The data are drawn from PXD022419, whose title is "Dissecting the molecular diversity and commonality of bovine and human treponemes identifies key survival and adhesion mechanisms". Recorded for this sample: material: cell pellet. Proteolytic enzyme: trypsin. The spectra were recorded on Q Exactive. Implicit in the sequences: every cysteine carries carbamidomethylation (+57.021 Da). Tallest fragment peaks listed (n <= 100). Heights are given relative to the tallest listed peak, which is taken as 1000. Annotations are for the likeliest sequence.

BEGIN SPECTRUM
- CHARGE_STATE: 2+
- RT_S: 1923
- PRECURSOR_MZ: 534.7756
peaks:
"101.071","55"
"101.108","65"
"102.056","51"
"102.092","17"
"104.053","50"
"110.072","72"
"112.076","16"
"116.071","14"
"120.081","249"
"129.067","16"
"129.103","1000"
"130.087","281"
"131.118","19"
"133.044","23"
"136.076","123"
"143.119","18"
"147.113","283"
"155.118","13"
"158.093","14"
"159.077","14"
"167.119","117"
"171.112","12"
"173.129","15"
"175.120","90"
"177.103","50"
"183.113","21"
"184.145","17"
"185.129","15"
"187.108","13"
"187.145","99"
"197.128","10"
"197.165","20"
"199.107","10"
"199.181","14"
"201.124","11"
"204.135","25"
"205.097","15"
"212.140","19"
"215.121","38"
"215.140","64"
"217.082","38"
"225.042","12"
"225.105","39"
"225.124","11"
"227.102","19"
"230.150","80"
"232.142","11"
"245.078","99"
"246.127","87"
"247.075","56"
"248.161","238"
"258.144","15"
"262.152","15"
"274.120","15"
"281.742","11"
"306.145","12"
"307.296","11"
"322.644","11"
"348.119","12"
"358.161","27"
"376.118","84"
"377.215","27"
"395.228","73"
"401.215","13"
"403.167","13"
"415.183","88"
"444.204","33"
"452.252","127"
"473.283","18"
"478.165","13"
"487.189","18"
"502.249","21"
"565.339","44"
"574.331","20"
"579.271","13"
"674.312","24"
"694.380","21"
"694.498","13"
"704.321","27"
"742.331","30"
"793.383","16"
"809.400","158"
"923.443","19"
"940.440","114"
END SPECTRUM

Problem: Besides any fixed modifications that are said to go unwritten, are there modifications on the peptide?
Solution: No.

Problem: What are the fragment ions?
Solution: y1-H2O = 129.103; y1 = 147.113; y1-NH3 = 130.087; immonium F = 120.081; y2 = 248.161; y7 = 809.400; y4 = 452.252; y8 = 940.440; internal DELG = 415.183; internal MDE = 376.118; y2-H2O = 230.150; y3 = 395.228; a1 = 101.108; immonium E = 102.056; immonium M = 104.053; y5 = 565.339; internal DEL = 358.161; y3-H2O = 377.215; b6 = 674.312; y6 = 694.380; b4-NH3 = 487.189; internal GFT = 306.145

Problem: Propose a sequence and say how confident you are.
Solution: KMDELGFTK - very high

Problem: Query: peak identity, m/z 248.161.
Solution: Identity of m/z 248.161: y2 - the last 2 residues (TK), charge 1+.